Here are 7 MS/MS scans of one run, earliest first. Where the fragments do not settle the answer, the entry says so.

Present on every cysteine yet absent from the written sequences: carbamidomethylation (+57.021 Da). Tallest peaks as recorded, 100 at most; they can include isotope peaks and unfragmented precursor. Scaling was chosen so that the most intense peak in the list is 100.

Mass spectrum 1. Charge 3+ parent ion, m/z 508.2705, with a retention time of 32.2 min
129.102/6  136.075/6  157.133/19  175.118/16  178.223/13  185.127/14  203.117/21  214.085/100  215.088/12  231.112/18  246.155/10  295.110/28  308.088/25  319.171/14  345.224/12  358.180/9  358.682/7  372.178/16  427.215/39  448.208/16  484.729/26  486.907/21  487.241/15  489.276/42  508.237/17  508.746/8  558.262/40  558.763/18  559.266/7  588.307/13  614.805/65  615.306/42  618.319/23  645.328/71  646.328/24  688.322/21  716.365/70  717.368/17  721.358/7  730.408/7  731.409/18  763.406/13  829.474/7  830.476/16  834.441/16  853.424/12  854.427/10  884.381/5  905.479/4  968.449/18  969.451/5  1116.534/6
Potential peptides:
1) GDAHVAVLAAEGISGR, probable, 90%
PTMs: none
Error: -0.2 ppm
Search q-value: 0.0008
Fragment ions: y1 at 175.118; y3 at 319.171; y5 at 489.276; y6 at 618.319; b8 at 763.406; b9 at 834.441; b10 at 905.479
Further peaks fit a co-eluting peptide: FM[+15.9949]IFDHAGNEVAR (3+), giving y2 at 246.155; b2 at 295.110; y3 at 345.224; y5 at 588.307; y6 at 645.328; y7 at 716.365; y8 at 853.424; y9 at 968.449

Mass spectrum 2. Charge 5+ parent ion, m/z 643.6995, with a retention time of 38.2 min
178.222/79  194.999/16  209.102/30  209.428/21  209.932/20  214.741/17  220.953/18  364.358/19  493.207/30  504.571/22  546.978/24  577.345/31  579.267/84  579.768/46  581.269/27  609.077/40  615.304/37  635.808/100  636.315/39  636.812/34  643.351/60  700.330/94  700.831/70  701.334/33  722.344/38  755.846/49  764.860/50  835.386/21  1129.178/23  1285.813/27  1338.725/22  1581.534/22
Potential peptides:
1) AHTGSGLPDHLEIDEDQEIGRYAEYNER, uncertain, 60%
Fragment ions: y4 at 581.269; y9^2 at 579.267; y10^2 at 635.808; y11^2 at 700.330; b2 at 209.102; b14^2 at 722.344; y12-17^2 at 755.846; y9^2 13C at 579.768; y10^2 13C at 636.315; y10^2 13C2 at 636.812; y11^2 13C at 700.831; y11^2 13C2 at 701.334

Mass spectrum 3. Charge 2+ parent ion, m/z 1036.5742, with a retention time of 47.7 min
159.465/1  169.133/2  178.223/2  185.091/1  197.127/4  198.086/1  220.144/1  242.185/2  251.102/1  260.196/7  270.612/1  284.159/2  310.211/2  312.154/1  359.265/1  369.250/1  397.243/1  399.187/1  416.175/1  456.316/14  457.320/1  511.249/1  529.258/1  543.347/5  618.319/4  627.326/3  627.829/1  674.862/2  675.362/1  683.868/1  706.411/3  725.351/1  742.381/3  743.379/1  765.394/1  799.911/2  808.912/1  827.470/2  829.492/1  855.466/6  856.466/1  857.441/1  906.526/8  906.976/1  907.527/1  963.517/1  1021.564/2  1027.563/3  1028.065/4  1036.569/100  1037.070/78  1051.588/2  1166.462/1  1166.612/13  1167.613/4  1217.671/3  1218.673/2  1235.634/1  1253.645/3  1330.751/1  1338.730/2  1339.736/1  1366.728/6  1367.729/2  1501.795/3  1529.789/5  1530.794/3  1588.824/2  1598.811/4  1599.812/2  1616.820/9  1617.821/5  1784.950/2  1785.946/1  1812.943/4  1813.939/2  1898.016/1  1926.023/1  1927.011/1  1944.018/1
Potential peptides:
1) ASGAEIGRIPVDSIYSPVLK, secure, 99%
PTMs: none
Error: +1.2 ppm
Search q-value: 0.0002
Fragment ions: y2 at 260.196; y3 at 359.265; y4 at 456.316; y5 at 543.347; y6 at 706.411; y8 at 906.526; y11 at 1217.671; y12 at 1330.751; b5 at 416.175; b6 at 529.258; b8 at 742.381; b9 at 855.466; b11 at 1051.588; b12 at 1166.612; b13 at 1253.645; b13^2 at 627.326; b14 at 1366.728; b14^2 at 683.868; b15 at 1529.789; b15^2 at 765.394; b16 at 1616.820; b16^2 at 808.912; b17^2 at 857.441; b18 at 1812.943; b18^2 at 906.976; b19 at 1926.023; b19^2 at 963.517; y2-18 at 242.185; b3-18 at 198.086; b6-18 at 511.249; b8-17 at 725.351; b13-18 at 1235.634; b13-18^2 at 618.319; b14-18^2 at 674.862; b16-18 at 1598.811; b16-18^2 at 799.911; a9 at 827.470; a14 at 1338.730; a15 at 1501.795; a16 at 1588.824; a18 at 1784.950; precursor-18^2 at 1027.563; precursor^2 at 1036.569; int. PV-28 at 169.133; int. SP at 185.091; int. PV at 197.127; int. YS at 251.102; int. SPV at 284.159; int. IPV at 310.211; int. PVD at 312.154; int. SPVL at 397.243; int. PVDS at 399.187; y4 13C at 457.320; b13^2 13C at 627.829; b14-18^2 13C at 675.362; b8 13C at 743.379; b9 13C at 856.466; y8 13C at 907.527; precursor-18^2 13C at 1028.065; precursor^2 13C at 1037.070; b12 13C at 1167.613; y11 13C at 1218.673; a14 13C at 1339.736; b14 13C at 1367.729; b15 13C at 1530.794; b16-18 13C at 1599.812; b16 13C at 1617.821; a18 13C at 1785.946; b18 13C at 1813.939; b19 13C at 1927.011

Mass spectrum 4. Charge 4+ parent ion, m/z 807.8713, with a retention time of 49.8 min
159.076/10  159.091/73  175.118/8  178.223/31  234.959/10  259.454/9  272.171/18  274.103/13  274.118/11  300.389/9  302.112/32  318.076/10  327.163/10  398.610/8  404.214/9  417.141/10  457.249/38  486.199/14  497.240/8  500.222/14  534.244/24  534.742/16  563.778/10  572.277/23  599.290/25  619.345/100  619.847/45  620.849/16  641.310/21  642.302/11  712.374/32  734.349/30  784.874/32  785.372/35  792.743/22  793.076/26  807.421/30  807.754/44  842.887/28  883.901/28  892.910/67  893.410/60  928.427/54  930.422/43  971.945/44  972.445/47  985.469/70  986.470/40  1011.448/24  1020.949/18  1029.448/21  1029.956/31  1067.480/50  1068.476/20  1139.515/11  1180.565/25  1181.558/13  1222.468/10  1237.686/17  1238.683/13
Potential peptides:
1) FNTHVLSADWDSATDTWTLHTEQDGQPR, secure, 99%
PTMs: none
Error: +0.5 ppm
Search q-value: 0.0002
Fragment ions: y1 at 175.118; y2 at 272.171; y4 at 457.249; y5 at 572.277; y8 at 930.422; y9 at 1067.480; y9^2 at 534.244; y10 at 1180.565; y11^2 at 641.310; y12^2 at 734.349; y13^2 at 784.874; y15^2 at 892.910; y16^2 at 928.427; y17^2 at 971.945; y18^2 at 1029.448; b4 at 500.222; b5 at 599.290; b6 at 712.374; b9 at 985.469; y15-18^2 at 883.901; y18-17^2 at 1020.949; int. SA at 159.076; int. SAD at 274.103; int. DW-28 at 274.118; int. DW at 302.112; int. DWD at 417.141; immonium W at 159.091; y9^2 13C at 534.742; y13^2 13C at 785.372; y15^2 13C at 893.410; y17^2 13C at 972.445; b9 13C at 986.470; y18^2 13C at 1029.956; y9 13C at 1068.476; y10 13C at 1181.558

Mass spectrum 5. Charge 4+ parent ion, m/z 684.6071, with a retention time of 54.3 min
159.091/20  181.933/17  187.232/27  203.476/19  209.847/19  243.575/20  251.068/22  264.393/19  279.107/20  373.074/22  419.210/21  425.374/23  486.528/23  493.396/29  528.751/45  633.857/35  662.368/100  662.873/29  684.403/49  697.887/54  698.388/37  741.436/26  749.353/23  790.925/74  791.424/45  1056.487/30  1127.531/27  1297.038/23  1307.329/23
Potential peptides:
1) ISRDPGSDIDVWAGPVTLDELARPR, probable, 90%
PTMs: none
Error: -1.7 ppm
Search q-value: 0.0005
Fragment ions: y6 at 741.436; y11^2 at 633.857; y12^2 at 662.368; y13^2 at 697.887; y14^2 at 790.925; b10 at 1056.487; b10^2 at 528.751; immonium W at 159.091; y12^2 13C at 662.873; y13^2 13C at 698.388; y14^2 13C at 791.424

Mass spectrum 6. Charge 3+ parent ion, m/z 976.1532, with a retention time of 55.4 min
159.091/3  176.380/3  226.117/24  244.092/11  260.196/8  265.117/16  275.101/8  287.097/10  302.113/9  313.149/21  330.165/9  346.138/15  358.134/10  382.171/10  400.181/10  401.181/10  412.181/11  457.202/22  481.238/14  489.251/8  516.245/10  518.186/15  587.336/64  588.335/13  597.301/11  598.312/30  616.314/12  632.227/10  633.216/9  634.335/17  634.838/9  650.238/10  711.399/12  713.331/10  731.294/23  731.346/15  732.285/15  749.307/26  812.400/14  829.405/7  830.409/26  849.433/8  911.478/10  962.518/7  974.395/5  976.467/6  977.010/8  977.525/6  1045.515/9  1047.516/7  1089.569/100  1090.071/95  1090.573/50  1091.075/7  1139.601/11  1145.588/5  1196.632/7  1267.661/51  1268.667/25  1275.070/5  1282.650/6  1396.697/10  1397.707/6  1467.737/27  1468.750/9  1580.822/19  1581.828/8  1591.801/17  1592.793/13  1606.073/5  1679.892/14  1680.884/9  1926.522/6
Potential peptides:
1) EYAGDNVPQSSVVIAEPHALFDPTELK, probable, 90%
PTMs: none
Error: -0.6 ppm
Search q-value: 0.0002
Fragment ions: y2 at 260.196; y5 at 587.336; y7 at 849.433; y8 at 962.518; y11 at 1267.661; y11^2 at 634.335; y12 at 1396.697; y13 at 1467.737; y14 at 1580.822; y15 at 1679.892; y20^2 at 1089.569; b6 at 650.238; b7 at 749.307; b2-18 at 275.101; b3-18 at 346.138; b5-18 at 518.186; b6-18 at 632.227; b6-17 at 633.216; b7-18 at 731.294; b7-17 at 732.285; a2 at 265.117; int. PQ at 226.117; int. AGD at 244.092; int. GDN at 287.097; int. PQS at 313.149; int. AGDN at 358.134; int. PQSS at 400.181; int. PQSSVV at 598.312; y5 13C at 588.335; y11^2 13C at 634.838; y20^2 13C at 1090.071; y20^2 13C2 at 1090.573; y20^2 13C3 at 1091.075; y11 13C at 1268.667; y12 13C at 1397.707; y13 13C at 1468.750; y14 13C at 1581.828; y15 13C at 1680.884

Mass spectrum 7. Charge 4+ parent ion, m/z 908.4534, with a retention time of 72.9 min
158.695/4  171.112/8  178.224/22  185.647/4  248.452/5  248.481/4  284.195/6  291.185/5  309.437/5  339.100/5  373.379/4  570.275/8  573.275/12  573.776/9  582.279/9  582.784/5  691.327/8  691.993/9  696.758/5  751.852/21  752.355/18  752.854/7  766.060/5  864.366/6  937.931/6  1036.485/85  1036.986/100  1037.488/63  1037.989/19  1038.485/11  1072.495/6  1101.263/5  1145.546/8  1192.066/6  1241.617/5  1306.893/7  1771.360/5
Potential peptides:
1) VAIPALTSTDYVNTIPTELEPWFPGDEDVERR, uncertain, 60%
Fragment ions: y9 at 1072.495; y12^2 at 751.852; y14^3 at 582.279; y17^2 at 1036.485; y17^3 at 691.327; b2 at 171.112; b3 at 284.195; y20-17^2 at 1192.066; int. PTELE at 570.275; y12^2 13C at 752.355; y12^2 13C2 at 752.854; y17^2 13C at 1036.986; y17^2 13C2 at 1037.488; y17^2 13C3 at 1037.989

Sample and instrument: The sample under study is from Mycolicibacterium smegmatis. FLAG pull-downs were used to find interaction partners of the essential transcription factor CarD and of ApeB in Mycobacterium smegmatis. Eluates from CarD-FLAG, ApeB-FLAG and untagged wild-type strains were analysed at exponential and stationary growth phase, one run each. Sample conditions: material: cells; genotype: CarD-FLAG; treatment: anhydrotetracycline induction; dose: 1 ng/mL anhydrotetracycline; time: stationary phase (24 h); medium: Middlebrook 7H9 with 0.2% glycerol and 0.05% Tween 80; extract: anti-FLAG immunoprecipitation eluate. Digestion: trypsin. Acquisition details: instrument Orbitrap Fusion Lumos, fragmentation HCD.